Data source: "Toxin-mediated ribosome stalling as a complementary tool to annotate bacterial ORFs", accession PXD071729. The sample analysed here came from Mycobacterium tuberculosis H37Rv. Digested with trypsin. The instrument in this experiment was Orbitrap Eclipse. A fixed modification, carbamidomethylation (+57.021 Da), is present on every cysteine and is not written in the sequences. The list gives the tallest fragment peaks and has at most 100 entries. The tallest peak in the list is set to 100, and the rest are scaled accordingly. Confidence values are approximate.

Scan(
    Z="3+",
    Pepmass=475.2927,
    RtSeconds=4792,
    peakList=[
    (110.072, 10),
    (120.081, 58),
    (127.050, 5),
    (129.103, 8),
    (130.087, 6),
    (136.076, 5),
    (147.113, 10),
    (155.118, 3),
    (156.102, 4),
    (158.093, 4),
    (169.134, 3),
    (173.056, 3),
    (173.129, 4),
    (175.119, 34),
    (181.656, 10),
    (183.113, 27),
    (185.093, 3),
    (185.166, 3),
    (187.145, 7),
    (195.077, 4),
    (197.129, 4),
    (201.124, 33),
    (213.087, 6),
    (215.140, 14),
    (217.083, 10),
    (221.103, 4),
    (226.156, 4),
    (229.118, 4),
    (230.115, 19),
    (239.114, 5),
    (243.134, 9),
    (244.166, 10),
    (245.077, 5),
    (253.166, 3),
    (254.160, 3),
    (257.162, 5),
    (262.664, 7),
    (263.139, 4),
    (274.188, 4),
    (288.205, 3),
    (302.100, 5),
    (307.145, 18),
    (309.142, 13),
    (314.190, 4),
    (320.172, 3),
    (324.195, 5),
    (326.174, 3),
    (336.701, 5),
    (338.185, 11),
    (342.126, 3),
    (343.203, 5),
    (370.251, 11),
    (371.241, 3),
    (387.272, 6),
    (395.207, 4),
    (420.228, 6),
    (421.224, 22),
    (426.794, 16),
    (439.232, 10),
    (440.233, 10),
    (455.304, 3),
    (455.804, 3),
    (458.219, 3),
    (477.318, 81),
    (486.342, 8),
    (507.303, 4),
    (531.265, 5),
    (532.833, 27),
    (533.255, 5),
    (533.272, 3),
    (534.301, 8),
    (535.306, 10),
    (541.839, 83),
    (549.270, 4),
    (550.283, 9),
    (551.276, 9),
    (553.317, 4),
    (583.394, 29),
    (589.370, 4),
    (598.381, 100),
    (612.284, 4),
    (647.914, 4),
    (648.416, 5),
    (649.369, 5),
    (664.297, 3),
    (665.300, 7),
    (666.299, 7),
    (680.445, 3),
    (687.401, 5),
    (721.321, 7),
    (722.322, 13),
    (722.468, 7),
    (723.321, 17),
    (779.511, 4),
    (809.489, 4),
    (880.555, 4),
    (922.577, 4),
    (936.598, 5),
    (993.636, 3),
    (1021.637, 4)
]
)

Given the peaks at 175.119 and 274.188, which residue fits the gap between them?
The gap equals 99.069 and corresponds to valine (V), which has a residue mass of 99.068.

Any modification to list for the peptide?
No, none to report.

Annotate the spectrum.
y1-NH3 = 158.093, y1 = 175.119, TI-CO internal = 187.145, TI-H2O internal = 197.129, a2 = 201.124, TI internal = 215.140, b2 = 229.118, LE internal = 243.134, RP internal = 254.160, y2-NH3 = 257.162, y2 = 274.188, b3-H2O = 324.195, y6^2+ = 370.251, TIR internal = 371.241, y7^2+ = 426.794, y8^2+ = 477.318, y4 = 486.342, y9-H2O^2+ = 532.833, y9^2+ = 541.839, y5 = 583.394, y10-H2O^2+ = 589.370, y10^2+ = 598.381, y11^2+ = 647.914, y11^2+ isotope = 648.416, y6-NH3 = 722.468, y8-NH3 = 936.598

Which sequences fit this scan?
EVLETIRPIVVR (0.99)
Another precursor seems to contribute: SLHTLFGDELCK (3+), giving y1 = 147.113, y2 = 307.145, b3 = 338.185, y3 = 420.228, b4 = 439.232, y4 = 549.270, y5 = 664.297, y6 = 721.321